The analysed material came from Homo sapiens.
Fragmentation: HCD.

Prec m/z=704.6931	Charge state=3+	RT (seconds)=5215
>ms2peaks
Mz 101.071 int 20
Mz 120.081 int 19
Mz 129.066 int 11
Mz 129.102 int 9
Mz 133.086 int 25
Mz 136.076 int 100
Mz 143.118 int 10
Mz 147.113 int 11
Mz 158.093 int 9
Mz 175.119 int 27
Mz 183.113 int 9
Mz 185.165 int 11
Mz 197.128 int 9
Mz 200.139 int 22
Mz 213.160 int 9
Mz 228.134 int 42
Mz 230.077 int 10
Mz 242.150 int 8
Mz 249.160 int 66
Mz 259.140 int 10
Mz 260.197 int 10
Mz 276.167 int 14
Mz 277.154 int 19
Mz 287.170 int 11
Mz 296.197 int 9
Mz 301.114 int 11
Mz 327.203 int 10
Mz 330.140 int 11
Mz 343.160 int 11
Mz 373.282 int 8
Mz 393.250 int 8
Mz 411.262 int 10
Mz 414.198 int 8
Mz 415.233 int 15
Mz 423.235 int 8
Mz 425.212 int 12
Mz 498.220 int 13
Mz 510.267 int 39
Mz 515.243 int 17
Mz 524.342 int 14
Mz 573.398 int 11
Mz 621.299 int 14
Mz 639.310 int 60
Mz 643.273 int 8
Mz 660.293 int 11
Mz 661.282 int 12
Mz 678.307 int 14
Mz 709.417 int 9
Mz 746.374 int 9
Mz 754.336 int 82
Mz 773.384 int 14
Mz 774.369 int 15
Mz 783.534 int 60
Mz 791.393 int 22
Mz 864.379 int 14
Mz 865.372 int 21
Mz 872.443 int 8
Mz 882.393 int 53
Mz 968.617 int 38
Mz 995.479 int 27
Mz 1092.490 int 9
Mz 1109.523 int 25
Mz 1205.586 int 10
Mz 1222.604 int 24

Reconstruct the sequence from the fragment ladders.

The precursor has m/z 704.6931 and charge 3+, which gives a neutral mass of 2111.057 Da.

Starting from water plus a proton (19.018), the y series reads from the C-terminus:
y1 175.119: +156.101 = R
y2 276.167: +101.048 = T
y3 423.235: +147.068 = F
y4 510.267: +87.032 = S
y5 639.310: +129.043 = E
y6 754.336: +115.026 = D
y7 882.393: +128.057 = Q
y8 995.479: +113.086 = L/I
y9 1109.523: +114.044 = N
y10 1222.604: +113.081 = L/I
From the last y ion up to MH+: 889.46 = a gap (residues unknown)

Reading the b ions from the N-terminus, with a proton (1.007) as the start:
b2 277.154: +276.147 = possibly L/I + Y (order not shown)
b ion 678.307: +401.153 = a gap (residues unknown)
b ion 791.393: +113.086 = L/I

From b 791.393, y 1222.604 and the neutral mass: 99.08 = V

These steps get as far as (276.147 Da)(401.153 Da)LVLNLQDESFTR, leaving the gaps open. L is written for L/I.

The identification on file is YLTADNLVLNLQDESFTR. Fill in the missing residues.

The gap of 276.147 is YL, calculated 276.147.
The gap of 401.153 is TADN, calculated 401.155.
Calculated mass 2111.053 Da; observed 2111.057 Da.

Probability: 99%
Peaks accounted for: Imm-Y at 136.08, y6 at 754.34, a2 at 249.16, y5 at 639.31, y7 at 882.39, int. NL at 228.13, y4 at 510.27, y1 at 175.12, y8 at 995.48, y9 at 1109.52, y10 at 1222.60, int. NL-CO at 200.14, b7 at 791.39, y7-NH3 at 865.37, Imm-Q at 101.07, b2 at 277.15, Imm-F at 120.08, b7-NH3 at 774.37, b7-H2O at 773.38, y5-H2O at 621.30, y2 at 276.17, b6 at 678.31, y7-H2O at 864.38, b6-NH3 at 661.28, int. ADN at 301.11, int. DNL at 343.16, b6-H2O at 660.29, int. LV-CO at 185.17, int. NLV at 327.20, y10-NH3 at 1205.59, int. DN at 230.08, y9-NH3 at 1092.49, int. LV at 213.16, y1-NH3 at 158.09, int. LQ at 242.15, y3 at 423.24, b8-H2O at 872.44, int. ADNL at 414.20